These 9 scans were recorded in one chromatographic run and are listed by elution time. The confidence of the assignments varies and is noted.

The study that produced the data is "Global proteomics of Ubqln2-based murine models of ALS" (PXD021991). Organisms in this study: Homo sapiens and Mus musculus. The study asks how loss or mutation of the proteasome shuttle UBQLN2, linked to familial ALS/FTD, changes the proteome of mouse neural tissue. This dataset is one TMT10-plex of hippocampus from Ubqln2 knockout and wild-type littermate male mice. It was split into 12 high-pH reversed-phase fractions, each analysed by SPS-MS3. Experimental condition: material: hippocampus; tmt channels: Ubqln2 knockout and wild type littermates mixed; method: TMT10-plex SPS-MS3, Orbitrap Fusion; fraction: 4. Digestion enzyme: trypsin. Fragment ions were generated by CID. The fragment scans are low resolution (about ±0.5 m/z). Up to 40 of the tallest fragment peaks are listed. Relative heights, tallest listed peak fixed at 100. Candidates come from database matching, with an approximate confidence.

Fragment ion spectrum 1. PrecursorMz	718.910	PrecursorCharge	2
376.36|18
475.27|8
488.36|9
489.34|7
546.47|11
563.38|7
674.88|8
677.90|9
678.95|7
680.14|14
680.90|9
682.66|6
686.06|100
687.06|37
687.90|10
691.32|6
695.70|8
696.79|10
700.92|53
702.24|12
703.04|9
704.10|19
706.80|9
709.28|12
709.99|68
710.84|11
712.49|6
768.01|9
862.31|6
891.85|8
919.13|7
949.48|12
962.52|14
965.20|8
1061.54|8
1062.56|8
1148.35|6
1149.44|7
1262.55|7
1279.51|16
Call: [TMT6plex]-SSAAGSSNAVK[TMT6plex]
How sure: tentative, 55%
Close rivals: none in contention
Observed mass: 1435.805 Da
Peaks accounted for:
709.99 parent-H2O++
376.36 y1+
962.52 y8+ or b9+
546.47 y3+ or b4+
1061.54 b10+
475.27 b3+ or y2+

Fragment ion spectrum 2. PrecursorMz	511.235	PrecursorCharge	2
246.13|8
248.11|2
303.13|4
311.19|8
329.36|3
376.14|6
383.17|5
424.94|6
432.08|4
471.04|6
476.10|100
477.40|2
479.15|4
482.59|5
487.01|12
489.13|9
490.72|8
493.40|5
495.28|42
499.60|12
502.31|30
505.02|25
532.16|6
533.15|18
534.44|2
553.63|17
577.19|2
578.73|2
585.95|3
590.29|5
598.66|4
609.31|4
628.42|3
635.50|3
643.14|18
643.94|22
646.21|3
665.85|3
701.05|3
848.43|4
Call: [Acetyl]-MDSLTEQR
How sure: fairly confident, 85%
Close rivals: none in contention
Chemical formula: C40H68N12O17S
Observed mass: 1020.455 Da
Peaks accounted for:
502.31 parent-H2O++
533.15 y4+
489.13 b4+
376.14 b3+
471.04 b4-H2O+
590.29 b5+
432.08 y3+
848.43 y7+
303.13 y2+
628.42 y5-H2O+
646.21 y5+

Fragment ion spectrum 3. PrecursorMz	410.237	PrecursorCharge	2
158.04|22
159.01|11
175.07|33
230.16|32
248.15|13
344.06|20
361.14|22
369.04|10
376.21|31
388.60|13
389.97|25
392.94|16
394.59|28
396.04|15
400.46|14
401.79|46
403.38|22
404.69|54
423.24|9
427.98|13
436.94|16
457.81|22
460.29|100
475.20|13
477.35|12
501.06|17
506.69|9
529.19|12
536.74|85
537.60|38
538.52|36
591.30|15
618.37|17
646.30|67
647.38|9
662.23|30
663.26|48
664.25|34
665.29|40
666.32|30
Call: unidentified
Observed mass: 818.459 Da

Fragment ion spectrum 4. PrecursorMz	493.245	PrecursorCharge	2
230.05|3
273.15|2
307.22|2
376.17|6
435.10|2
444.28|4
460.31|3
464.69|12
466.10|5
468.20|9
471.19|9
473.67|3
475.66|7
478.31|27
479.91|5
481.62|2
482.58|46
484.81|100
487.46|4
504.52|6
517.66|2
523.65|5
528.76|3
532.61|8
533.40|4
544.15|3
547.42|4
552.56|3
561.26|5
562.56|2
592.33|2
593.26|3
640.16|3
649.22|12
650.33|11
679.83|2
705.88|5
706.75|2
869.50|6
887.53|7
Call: not identified
Observed mass: 984.475 Da

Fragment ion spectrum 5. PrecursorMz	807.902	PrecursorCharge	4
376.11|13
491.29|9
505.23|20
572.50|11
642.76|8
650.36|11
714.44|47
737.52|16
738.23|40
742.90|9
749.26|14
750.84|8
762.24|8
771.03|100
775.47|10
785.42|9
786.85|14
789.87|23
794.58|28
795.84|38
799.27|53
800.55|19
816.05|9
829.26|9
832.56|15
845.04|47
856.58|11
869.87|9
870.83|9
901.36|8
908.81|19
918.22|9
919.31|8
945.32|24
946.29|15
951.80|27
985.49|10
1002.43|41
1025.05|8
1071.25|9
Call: [TMT6plex]-TPDSNGDLDTGSELGPGSPAPTAEEVEK[TMT6plex]
How sure: tentative, 60%
Close rivals: none in contention
Observed mass: 3227.579 Da
Peaks accounted for:
771.03 y13++
799.27 y14++
845.04 b15++
505.23 y2+
376.11 y1+
650.36 y10++

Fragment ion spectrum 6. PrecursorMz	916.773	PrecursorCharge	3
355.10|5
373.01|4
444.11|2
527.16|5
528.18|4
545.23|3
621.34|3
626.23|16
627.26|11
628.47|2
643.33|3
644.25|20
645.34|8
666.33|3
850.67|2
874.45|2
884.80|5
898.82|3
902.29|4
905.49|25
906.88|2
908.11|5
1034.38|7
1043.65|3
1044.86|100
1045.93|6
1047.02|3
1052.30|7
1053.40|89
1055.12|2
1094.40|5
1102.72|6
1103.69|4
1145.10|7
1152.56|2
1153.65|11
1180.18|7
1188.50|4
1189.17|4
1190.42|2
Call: unassigned
Observed mass: 2747.297 Da

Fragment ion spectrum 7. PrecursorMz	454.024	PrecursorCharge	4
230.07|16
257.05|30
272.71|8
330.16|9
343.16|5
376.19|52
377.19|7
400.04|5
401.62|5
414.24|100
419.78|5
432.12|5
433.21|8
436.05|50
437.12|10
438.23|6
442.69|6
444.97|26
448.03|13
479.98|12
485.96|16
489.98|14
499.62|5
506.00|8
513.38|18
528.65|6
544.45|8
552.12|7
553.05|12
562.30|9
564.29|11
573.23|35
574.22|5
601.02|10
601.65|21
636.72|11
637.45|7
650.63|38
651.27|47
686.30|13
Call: [TMT6plex]-LDDLVRPYVHK[TMT6plex]
How sure: leaning, 75%
Close rivals: none in contention
Observed mass: 1812.067 Da
Peaks accounted for:
414.24 y8+++
376.19 y1+
651.27 b9++
573.23 b3+
601.65 b8++
513.38 y2+
686.30 b4+
479.98 b10+++
564.29 y7++
377.19 y1+ isotope
574.22 b3+ isotope
343.16 b1+

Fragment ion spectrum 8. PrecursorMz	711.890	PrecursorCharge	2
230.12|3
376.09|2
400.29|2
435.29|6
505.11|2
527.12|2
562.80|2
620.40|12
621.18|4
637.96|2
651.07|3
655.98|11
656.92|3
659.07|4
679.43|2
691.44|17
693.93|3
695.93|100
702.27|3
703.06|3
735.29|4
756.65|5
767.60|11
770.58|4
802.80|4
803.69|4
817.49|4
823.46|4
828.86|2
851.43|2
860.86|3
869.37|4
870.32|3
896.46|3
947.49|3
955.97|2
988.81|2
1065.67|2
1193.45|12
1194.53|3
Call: unassigned
Observed mass: 1421.765 Da

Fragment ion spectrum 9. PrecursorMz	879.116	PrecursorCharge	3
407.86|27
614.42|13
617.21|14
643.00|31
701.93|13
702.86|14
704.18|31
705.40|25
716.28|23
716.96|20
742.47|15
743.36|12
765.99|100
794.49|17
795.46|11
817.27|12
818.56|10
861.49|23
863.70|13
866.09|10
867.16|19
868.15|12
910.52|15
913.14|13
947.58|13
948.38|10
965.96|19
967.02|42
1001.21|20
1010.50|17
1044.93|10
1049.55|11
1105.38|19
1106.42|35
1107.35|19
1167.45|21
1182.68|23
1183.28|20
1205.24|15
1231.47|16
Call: no confident match
Observed mass: 2634.326 Da